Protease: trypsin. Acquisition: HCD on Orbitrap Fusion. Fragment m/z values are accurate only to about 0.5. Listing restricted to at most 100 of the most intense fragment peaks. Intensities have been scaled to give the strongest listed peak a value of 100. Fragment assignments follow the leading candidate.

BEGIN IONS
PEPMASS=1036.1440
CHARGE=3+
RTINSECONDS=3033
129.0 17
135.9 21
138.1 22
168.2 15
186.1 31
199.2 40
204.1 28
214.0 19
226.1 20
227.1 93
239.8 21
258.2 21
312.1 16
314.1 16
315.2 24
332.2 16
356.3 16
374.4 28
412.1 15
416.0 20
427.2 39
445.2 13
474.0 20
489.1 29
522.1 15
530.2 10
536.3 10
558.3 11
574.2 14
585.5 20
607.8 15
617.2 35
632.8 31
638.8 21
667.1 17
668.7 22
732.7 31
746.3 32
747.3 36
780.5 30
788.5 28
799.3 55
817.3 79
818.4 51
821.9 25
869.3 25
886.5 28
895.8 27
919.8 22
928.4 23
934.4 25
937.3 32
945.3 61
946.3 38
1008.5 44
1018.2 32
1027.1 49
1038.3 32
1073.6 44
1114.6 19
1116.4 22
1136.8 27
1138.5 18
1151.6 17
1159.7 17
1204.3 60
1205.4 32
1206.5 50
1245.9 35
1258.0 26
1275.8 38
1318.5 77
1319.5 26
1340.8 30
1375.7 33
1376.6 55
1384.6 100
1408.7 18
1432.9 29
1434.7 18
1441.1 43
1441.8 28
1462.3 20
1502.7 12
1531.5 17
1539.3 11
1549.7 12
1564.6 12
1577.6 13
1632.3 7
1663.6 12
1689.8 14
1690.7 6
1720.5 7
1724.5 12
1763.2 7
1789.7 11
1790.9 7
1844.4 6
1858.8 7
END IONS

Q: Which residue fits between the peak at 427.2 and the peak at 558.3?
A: Observed 131.1, residue mass 131.0, matched to methionine (M).

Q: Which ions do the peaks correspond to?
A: y4 (489.1); y5 (617.2); y6 (746.3); y7 (817.3); y8 (945.3); y9 (1073.6); y10 (1204.3); y11 (1318.5); y13 (1531.5); y20++ (1159.7); y23++ (1340.8); y25++ (1441.1); b2 (227.1); b4 (427.2); b5 (558.3); b10 (1116.4); b14++ (788.5); b15 (1689.8); b22++ (1245.9); y7-H2O (799.3); y8-NH3 (928.4); y16-NH3 (1858.8); b18-H2O++ (1008.5); a2 (199.2); a3 (312.1); y7 M+1 (818.4); y8 M+1 (946.3); y10 M+1 (1205.4); y11 M+1 (1319.5); b15 M+1 (1690.7)

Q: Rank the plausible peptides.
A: LLISMCQGNRDESQNVNMQQAEQDAQR, 99%

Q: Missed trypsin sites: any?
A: 1, located after R10.

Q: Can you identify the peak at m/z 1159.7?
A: You are looking at y20++ at m/z 1159.7, which corresponds to the last 20 residues (GNRDESQNVNMQQAEQDAQR), charge 2+.

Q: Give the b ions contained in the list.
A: b2, b4, b5, b10, b14, b15 and b22.

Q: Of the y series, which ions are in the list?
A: y4, y5, y6, y7, y8, y9, y10, y11, y13, y20, y23 and y25.